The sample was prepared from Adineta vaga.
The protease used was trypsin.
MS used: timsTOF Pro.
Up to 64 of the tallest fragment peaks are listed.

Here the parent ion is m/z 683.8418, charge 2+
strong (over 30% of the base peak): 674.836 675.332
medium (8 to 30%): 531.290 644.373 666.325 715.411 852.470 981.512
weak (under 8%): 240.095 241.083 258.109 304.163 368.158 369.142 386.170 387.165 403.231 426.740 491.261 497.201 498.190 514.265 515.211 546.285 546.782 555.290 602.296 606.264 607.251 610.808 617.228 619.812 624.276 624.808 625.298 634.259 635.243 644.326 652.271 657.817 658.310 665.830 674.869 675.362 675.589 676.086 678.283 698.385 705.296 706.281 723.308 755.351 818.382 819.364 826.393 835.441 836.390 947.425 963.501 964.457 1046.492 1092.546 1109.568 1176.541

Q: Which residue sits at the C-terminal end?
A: Arginine, R.

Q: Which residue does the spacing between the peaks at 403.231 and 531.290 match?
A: They sit 128.059 apart, and that matches glutamine (Q) (residue mass 128.059).

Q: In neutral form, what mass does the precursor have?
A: 1365.669 Da, which is the difference m/z − 1.00728 multiplied by 2.

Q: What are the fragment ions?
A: y2 +ER = 304.163, y3 +V = 403.231, y4 +Q = 531.290, y5 +L = 644.373, y6 +A = 715.411, y7 +H = 852.470, y7++ = 426.740, y8 +E = 981.512, y8++ = 491.261, y9 +Q = 1109.568, y9++ = 555.290, y10++ +E = 619.812, b2 +QE = 258.109, b3 +Q = 386.170, b4 +E = 515.211, b5 +H = 652.271, b6 +A = 723.308, b7 +L = 836.390, b8 +Q = 964.457, y4-NH3 = 514.265, y6-NH3 = 698.385, y7-NH3 = 835.441, y8-H2O = 963.501, y9-NH3 = 1092.546, y9-H2O++ = 546.285, y9-NH3++ = 546.782, y10-H2O++ = 610.808, b2-H2O = 240.095, b2-NH3 = 241.083, b3-H2O = 368.158, b3-NH3 = 369.142, b4-H2O = 497.201, b4-NH3 = 498.190, b5-H2O = 634.259, b5-NH3 = 635.243, b6-H2O = 705.296, b6-NH3 = 706.281, b7-H2O = 818.382, b7-NH3 = 819.364, b8-NH3 = 947.425, b9-NH3 = 1046.492, a5 = 624.276, p-H2O++ = 674.836, p-NH3++ = 675.332

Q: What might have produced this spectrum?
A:
- QEQEHALQVER (confidence 99%)

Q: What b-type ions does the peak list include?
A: b2, b3, b4, b5, b6, b7 and b8.

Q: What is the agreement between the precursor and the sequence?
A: Calculation gives m/z 683.8391, hence an error of +3.9 ppm.

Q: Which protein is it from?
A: Myosin heavy chain (EDS130_LOCUS12759, A0A814DMT6, Adineta ricciae), residues 1914 to 1924; number of other genes with the same peptide: 16.